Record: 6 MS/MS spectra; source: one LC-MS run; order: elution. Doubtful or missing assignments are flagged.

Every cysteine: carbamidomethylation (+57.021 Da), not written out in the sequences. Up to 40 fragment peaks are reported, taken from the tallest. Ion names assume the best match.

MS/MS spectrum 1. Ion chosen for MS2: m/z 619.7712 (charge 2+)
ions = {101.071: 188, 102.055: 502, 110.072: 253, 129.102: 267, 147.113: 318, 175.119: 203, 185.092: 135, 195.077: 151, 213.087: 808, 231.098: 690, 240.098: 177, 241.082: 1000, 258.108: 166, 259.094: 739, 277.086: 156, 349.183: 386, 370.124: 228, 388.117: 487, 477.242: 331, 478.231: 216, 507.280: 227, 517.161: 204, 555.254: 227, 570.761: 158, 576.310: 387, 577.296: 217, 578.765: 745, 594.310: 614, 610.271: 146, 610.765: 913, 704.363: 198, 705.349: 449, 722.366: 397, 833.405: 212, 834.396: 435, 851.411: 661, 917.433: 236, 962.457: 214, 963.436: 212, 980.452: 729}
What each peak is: [(147.113, "y1 +K"), (507.280, "y5"), (594.310, "y6 +S"), (722.366, "y7 +Q"), (851.411, "y8 +E"), (980.452, "y9 +E"), (555.254, "y10++ +E"), (259.094, "b2 +[Acetyl]-SE"), (129.102, "y1-H2O"), (704.363, "y7-H2O"), (705.349, "y7-NH3"), (833.405, "y8-H2O"), (834.396, "y8-NH3"), (962.457, "y9-H2O"), (963.436, "y9-NH3"), (241.082, "b2-H2O"), (370.124, "b3-H2O"), (102.055, "a1"), (231.098, "a2"), (610.765, "prec-H2O++"), (240.098, "int(EQ-H2O)"), (258.108, "int(EQ)"), (101.071, "imm(Q)")]
Sequence: [Acetyl]-SEEEQSSSSVK (firm)
Bond coverage: 7 of 10

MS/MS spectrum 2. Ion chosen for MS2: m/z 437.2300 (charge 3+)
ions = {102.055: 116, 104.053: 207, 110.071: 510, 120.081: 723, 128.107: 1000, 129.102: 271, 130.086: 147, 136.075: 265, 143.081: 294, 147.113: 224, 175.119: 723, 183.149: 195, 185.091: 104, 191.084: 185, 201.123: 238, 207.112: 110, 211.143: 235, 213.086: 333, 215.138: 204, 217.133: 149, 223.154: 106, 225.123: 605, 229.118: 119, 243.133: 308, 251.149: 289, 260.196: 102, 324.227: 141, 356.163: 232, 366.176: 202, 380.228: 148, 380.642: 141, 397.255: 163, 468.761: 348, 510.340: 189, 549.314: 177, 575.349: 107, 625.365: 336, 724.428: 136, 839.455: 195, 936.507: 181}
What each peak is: [(147.113, "y1 +K"), (260.196, "y2 +L"), (397.255, "y3 +H"), (510.340, "y4 +L"), (625.365, "y5 +D"), (724.428, "y6 +V"), (839.455, "y7 +D"), (936.507, "y8 +P"), (468.761, "y8++"), (243.133, "b2 +[Acetyl]-IS"), (129.102, "y1-H2O"), (130.086, "y1-NH3"), (380.228, "y3-NH3"), (225.123, "b2-H2O"), (356.163, "b3-H2O"), (128.107, "a1"), (215.138, "a2"), (185.091, "int(PD-CO)"), (201.123, "int(DL-CO)"), (213.086, "int(PD)"), (223.154, "int(LH-CO)"), (229.118, "int(DL)"), (251.149, "int(LH)"), (366.176, "int(DLH)"), (104.053, "imm(M)"), (110.071, "imm(H)")]
Sequence: [Acetyl]-ISMPDVDLHLK (firm)
Bond coverage: 9 of 10

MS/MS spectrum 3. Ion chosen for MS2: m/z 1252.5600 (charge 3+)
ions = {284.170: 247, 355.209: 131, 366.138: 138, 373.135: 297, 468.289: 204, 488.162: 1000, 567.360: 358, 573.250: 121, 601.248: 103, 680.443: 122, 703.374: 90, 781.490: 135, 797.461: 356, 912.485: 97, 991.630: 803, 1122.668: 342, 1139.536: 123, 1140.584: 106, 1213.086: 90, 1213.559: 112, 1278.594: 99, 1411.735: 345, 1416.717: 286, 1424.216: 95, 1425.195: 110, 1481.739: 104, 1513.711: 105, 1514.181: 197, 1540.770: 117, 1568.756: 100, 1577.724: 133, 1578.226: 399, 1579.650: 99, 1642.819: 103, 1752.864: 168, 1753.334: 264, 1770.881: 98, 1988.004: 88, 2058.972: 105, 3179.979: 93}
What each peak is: [(284.170, "y2 +HK"), (355.209, "y3 +A"), (468.289, "y4 +L"), (567.360, "y5 +V"), (680.443, "y6 +I"), (781.490, "y7 +T"), (991.630, "y9 +PL"), (1122.668, "y10 +M"), (1411.735, "y12 +EC"), (1540.770, "y13 +E"), (1770.881, "y15 +ET"), (1139.536, "y20++"), (1213.086, "y21++ +F"), (1278.594, "y22++ +M"), (1514.181, "y27++"), (1578.226, "y29++ +GA"), (373.135, "b3 +NEE"), (488.162, "b4 +D"), (601.248, "b5 +I"), (1752.864, "y15-H2O"), (573.250, "a5")]
Sequence: NEEDIGAGDQ[Deamidated]GLMFGYATDETEECMPLTIVLAHK (fair) / NEEDIGAGDQGLMFGYATDETEECMPLTIVLAHK as its M+1 isotope (speculative)
The extra dalton could be deamidation or an isotope peak.

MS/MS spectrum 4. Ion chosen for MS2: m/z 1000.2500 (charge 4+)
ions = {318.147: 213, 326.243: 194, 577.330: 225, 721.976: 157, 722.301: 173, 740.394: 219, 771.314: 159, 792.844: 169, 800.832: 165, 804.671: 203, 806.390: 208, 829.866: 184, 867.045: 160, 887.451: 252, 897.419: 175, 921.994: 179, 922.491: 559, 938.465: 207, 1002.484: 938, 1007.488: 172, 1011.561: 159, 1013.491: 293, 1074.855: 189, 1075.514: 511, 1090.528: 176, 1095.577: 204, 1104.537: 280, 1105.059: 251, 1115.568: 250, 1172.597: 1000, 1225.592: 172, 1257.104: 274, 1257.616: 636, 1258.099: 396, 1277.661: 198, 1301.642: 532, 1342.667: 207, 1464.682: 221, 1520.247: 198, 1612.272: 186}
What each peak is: [(577.330, "y5"), (740.394, "y6 +Y"), (887.451, "y7 +F"), (1002.484, "y8 +D"), (1115.568, "y9 +I"), (1172.597, "y10 +G"), (1301.642, "y11 +E"), (1464.682, "y12 +Y"), (938.465, "y16-NH3++"), (1257.616, "b11-NH3")]
Sequence: TACERAKRTLSSSTQANLEIDSLYEGIDFYTSITR as its M+1 isotope (tentative)

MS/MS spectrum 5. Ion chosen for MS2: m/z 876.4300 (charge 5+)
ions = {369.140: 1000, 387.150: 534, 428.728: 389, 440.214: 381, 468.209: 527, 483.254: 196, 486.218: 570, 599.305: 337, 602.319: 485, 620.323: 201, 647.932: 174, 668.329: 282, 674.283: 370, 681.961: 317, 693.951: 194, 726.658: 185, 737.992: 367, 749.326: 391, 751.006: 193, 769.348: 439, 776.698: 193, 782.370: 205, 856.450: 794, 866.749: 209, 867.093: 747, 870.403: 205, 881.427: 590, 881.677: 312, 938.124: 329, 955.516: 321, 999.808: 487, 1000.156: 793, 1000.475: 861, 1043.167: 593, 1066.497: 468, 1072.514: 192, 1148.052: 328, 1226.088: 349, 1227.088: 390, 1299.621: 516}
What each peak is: [(620.323, "y6"), (428.728, "y8++ +HV"), (955.516, "y9 +V"), (602.319, "y11++ +TF"), (1148.052, "y20++"), (1226.088, "y22++ +GV"), (1299.621, "y23++ +F"), (866.749, "y23+++"), (999.808, "y27+++"), (1066.497, "y29+++ +AE"), (387.150, "b3 +EEQ"), (486.218, "b4 +V"), (599.305, "b5 +I"), (369.140, "b3-H2O"), (468.209, "b4-H2O"), (668.329, "b6-H2O")]
Sequence: EEQVISLGPQVAEGENVFGVCHIFASFNDTFVHVTDLSGK as its M+1 isotope (good)
Bond coverage: 12 of 39

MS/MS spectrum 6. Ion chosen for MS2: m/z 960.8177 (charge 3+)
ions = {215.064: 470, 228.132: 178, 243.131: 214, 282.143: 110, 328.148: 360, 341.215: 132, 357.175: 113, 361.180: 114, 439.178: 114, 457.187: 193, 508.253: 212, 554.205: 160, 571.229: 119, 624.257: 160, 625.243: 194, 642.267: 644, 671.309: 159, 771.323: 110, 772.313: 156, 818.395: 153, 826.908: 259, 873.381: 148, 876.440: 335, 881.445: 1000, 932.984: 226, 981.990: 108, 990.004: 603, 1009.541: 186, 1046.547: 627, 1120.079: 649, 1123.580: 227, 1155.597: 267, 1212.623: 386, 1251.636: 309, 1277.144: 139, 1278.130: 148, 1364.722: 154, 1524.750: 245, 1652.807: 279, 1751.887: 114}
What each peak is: [(361.180, "y3 +ADR"), (508.253, "y4 +F"), (671.309, "y5 +Y"), (881.445, "y7 +PL"), (1009.541, "y8 +K"), (1123.580, "y9 +N"), (1251.636, "y10 +Q"), (1364.722, "y11 +I"), (1524.750, "y12 +C"), (1652.807, "y13 +Q"), (826.908, "y13++"), (1751.887, "y14 +V"), (876.440, "y14++"), (932.984, "y15++ +L"), (990.004, "y16++ +N"), (1046.547, "y17++ +L"), (1120.079, "y18++ +F"), (1155.597, "y19++ +A"), (1212.623, "y20++ +N"), (1277.144, "y21++ +E"), (215.064, "b2 +[Acetyl]-GD"), (328.148, "b3 +L"), (457.187, "b4 +E"), (571.229, "b5 +N"), (642.267, "b6 +A"), (818.395, "y13-NH3++"), (439.178, "b4-H2O"), (554.205, "b5-NH3"), (624.257, "b6-H2O"), (625.243, "b6-NH3"), (771.323, "b7-H2O"), (772.313, "b7-NH3"), (228.132, "int(LN)"), (243.131, "int(LE)"), (341.215, "int(LNL)"), (357.175, "int(LEN)")]
Sequence: [Acetyl]-GDLENAFLNLVQCIQNKPLYFADR (firm)
Bond coverage: 19 of 23

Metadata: Taxon: Homo sapiens. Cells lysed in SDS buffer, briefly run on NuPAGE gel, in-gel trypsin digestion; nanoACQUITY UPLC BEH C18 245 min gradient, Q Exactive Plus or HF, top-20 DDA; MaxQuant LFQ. Recorded for this sample: material: cultured cells; medium: RPMI 1640 with 10% fetal calf serum. The peptides come from proteins digested with trypsin. The peptide ions were fragmented by HCD.